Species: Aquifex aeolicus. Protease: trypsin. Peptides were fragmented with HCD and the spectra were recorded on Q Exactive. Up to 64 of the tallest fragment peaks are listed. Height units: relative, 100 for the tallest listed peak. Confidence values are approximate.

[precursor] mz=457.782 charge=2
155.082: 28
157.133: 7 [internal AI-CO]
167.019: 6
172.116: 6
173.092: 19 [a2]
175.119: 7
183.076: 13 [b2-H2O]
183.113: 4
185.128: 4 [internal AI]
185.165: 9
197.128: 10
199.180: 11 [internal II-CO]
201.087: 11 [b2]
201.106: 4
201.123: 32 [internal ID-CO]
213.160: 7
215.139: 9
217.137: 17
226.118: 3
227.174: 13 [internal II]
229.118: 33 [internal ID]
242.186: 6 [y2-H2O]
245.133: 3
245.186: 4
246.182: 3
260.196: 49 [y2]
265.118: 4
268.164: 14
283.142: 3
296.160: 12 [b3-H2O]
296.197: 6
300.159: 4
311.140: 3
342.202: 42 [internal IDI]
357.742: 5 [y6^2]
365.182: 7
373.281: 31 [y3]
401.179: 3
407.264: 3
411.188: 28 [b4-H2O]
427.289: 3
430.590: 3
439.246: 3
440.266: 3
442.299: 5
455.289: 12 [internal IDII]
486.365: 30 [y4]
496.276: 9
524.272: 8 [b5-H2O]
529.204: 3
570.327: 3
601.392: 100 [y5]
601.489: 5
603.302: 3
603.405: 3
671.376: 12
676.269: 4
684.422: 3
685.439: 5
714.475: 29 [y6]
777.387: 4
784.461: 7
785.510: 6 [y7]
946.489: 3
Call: EAIDIILK, very high, 99%
Elemental formula: C42H75N9O13
Calculated monoisotopic mass: 913.5484 Da
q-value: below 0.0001
Protein match: Adenylosuccinate lyase (purB, O66856)
Taxon: Aquifex aeolicus
Measured neutral mass: 913.549 Da